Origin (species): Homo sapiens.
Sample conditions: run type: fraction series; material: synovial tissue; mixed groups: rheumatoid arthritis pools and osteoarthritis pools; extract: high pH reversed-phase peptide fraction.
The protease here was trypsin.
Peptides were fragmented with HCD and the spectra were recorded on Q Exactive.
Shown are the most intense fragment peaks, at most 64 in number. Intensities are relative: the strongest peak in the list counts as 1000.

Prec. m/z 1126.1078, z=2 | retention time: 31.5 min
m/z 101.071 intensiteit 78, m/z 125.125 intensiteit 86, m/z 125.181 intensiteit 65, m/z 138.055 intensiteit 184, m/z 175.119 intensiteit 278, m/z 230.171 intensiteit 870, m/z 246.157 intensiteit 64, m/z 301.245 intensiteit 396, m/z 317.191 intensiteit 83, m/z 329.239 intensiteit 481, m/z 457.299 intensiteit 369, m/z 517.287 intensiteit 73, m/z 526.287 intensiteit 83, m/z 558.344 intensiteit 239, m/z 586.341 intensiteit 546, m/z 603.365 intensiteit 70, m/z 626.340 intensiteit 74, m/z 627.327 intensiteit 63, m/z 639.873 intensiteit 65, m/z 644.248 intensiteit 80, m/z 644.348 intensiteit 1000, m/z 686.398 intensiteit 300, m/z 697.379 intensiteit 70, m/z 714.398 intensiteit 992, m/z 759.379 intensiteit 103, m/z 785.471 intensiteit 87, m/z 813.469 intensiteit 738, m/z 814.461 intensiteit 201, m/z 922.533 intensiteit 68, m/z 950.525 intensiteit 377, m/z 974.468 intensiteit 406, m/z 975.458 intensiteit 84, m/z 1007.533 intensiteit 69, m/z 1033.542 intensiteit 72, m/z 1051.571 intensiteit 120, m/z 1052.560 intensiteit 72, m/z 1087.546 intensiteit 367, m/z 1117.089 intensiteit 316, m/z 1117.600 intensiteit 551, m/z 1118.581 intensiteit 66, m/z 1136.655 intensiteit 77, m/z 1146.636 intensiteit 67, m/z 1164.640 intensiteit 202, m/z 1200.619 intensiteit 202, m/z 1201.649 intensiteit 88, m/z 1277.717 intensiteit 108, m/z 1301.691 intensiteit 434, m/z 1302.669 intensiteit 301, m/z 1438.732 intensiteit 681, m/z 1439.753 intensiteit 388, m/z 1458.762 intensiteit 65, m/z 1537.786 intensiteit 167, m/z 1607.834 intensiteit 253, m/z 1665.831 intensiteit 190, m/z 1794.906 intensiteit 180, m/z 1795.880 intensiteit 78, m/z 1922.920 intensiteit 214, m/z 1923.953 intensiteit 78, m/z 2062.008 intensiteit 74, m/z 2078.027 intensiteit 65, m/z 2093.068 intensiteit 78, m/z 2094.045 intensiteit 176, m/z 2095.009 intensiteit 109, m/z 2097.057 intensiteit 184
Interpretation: (tmt)-VQEQVHTLLSQDQAQAAR
Conf.: confident
Modifications: a TMT 6/10/11-plex tag on the N-terminus; Elemental formula: C92[13C]4H160N29[15N]O32; Calculated mass: 2250.1919 Da; Precursor mass error: +4.0 ppm; Explained intensity: 77%; Bonds covered: 14 of 17; From protein: Cytoskeleton-associated protein 4 (CKAP4, Q07065); Protein positions: 506-523; Order not fixed by the main ion series: S10-Q11, Q13-Q15
Explained peaks: y1 175.119, y2 246.157, y3 317.191, y6 644.348, y7 759.379, y9 974.468, y10 1087.546, y11 1200.619, y12 1301.691, y13 1438.732, y14 1537.786, y16 1794.906, b1 329.239, b2 457.299, b3 586.341, b4 714.398, b5 813.469, b6 950.525, b7 1051.571, b8 1164.640, b9 1277.717, b12 1607.834, y6-NH3 627.327, b4-NH3 697.379, b8-H2O 1146.636, a1 301.245, a3 558.344, a4 686.398, a5 785.471, a6 922.533, a8 1136.655, p-H2O++ 1117.089, p-NH3++ 1117.600, immonium Q 101.071, whole tag 230.171